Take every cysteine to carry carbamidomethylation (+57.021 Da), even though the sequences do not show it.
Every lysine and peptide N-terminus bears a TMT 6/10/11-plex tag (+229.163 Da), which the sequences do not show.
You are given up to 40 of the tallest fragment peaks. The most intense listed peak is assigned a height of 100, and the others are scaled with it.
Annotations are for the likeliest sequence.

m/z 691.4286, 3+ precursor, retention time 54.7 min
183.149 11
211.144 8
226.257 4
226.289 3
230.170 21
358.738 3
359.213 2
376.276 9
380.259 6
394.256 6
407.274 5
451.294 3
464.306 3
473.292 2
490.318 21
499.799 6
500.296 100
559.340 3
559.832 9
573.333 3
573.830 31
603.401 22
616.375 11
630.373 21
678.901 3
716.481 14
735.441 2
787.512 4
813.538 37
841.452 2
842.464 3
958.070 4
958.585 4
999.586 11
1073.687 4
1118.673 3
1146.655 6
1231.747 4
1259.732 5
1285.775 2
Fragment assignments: 183.149 internal-LP-CO, 211.144 internal-LP, 230.170 whole tag, 358.738 b2++, 359.213 b1+, 376.276 y1+, 394.256 b3++, 407.274 y5++, 473.292 y2-NH3+, 490.318 y2+, 500.296 b5++, 573.830 b6++, 603.401 y3+, 630.373 b7++, 678.901 b8++, 735.441 b9++, 787.512 b3+, 813.538 y5+, 999.586 b5+, 1073.687 y7+, 1146.655 b6+, 1231.747 a7+, 1259.732 b7+, 1285.775 y9+
Peptide call: EKAPDFLPLLNK, firm
Mods: only the fixed ones | Theoretical neutral mass: 2071.2650 Da | Mass error: -0.5 ppm | Intensity explained: 81% | Cleavages seen: 10 of 11 | Source protein: Protein XRP2 (RP2, O75695) | Protein positions: 283-294 | Taxon: Homo sapiens | Measured neutral mass: 2071.264 Da | Stretches of unproven order: P4-D5

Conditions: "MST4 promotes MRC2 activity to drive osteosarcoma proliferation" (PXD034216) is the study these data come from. The material is from Homo sapiens. Conditions of this sample: strain: SaOS-2; material: osteosarcoma cells; tmt mix: MST4 overexpression and empty vector control, three replicates each. The enzyme used for digestion was trypsin. Setup: Orbitrap Fusion, HCD.